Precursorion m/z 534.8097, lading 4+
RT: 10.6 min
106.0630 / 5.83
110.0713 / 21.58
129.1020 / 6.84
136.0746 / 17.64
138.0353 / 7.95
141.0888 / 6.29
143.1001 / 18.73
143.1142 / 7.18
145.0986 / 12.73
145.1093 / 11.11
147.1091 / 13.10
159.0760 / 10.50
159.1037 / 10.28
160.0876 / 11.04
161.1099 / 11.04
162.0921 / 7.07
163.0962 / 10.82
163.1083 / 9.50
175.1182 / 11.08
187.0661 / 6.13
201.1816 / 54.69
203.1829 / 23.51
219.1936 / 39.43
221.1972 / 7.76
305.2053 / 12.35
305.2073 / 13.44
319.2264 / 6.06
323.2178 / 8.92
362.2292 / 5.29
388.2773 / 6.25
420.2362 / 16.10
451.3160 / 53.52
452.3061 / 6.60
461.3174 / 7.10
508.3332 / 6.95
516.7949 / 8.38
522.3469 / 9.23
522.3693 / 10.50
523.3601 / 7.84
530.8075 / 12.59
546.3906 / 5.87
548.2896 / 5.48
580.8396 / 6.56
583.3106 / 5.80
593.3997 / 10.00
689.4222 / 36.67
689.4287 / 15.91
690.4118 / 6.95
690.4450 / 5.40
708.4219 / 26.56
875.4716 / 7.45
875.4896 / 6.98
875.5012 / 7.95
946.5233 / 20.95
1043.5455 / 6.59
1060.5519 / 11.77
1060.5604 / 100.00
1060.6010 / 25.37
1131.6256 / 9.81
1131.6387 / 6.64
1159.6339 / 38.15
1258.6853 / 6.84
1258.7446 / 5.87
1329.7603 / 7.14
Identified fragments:
- 451.3160: y1+
- 461.3174: b1+
- 522.3469: y2+
- 593.3997: y3+
- 689.4222: b3+
- 690.4118: y4-H2O+
- 708.4219: y4+
- 875.4896: b5+
- 946.5233: b6+
- 1043.5455: b7-NH3+
- 1060.5604: b7+
- 1131.6387: a8+
- 1159.6339: b8+
- 1258.6853: b9+
- 1329.7603: b10+
Rank 1: [iTRAQ8plex]-RIN[Deamidated]GEANVVAVN[Deamidated]AAK[iTRAQ8plex]
ID confidence: high, 95%
Could also be: none close
Chemical formula: C78[13C]14H158N26[15N]2O29; Calculated mass: 2135.2160 Da; Error: -2.9 ppm; Bond coverage: 12 of 14; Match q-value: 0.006; From protein: NAD-dependent epimerase/dehydratase domain-containing protein (Ahy_Scaffold1g107400, A0A444WVP5); Protein positions: 144-158; Measured neutral mass: 2135.210 Da; Order not fixed by the main ion series: I2-N3, G4-E5

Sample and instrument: The material is from Arachis hypogaea. Experimental condition: run type: fraction series; material: shell; extract: high-pH reversed-phase peptide fraction; itraq channels: mixed treatment conditions. Digestion was done with trypsin. Acquisition was done on TripleTOF 5600.